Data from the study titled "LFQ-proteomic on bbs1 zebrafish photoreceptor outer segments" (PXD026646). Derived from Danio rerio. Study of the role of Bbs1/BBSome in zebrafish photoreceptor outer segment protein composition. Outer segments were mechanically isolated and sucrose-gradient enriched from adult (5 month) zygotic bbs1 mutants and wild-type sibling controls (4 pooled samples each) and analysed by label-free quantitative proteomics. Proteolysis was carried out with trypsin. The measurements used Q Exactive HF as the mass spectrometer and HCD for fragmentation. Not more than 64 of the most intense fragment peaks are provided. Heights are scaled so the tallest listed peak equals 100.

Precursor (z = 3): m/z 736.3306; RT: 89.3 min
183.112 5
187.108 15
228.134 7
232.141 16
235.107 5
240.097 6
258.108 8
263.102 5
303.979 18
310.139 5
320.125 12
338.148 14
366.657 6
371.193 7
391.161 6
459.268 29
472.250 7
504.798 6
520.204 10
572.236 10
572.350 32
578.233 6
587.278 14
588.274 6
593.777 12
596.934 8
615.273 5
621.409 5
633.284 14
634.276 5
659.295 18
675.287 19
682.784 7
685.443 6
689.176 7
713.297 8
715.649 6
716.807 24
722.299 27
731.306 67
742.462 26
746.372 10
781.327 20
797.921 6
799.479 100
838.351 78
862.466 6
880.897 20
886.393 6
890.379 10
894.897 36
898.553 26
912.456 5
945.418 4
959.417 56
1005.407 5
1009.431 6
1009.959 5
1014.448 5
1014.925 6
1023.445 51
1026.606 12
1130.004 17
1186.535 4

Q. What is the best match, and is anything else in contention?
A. DFGAEILPPDFDGTGPAC[+57.0215]DGR
Confidence: very strong

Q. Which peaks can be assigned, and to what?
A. y(2) at 232.141, a(2) at 235.107, GAE-H2O internal at 240.097, GAE internal at 258.108, b(2) at 263.102, PPD internal at 310.139, b(3) at 320.125, y(6) 2+ at 338.148, y(7) 2+ at 366.657, GAEI internal at 371.193, b(4) at 391.161, b(5) at 520.204, PPDFD internal at 572.236, y(5) at 578.233, b(6)-H2O at 615.273, b(6) at 633.284, y(6) at 675.287, y(13) 2+ at 682.784, y(14)-H2O 2+ at 722.299, y(14) 2+ at 731.306, b(7) at 746.372, y(9) at 890.379, y(10) at 1005.407
Probably co-isolated: RVTDDARENEMDENLEQVGGIIGNLR (4+, m/z 736.61): y(4) at 459.268, b(4) at 472.250, y(5) at 572.350, b(5) at 587.278, y(7) at 742.462, y(8) at 799.479, y(10) at 1026.606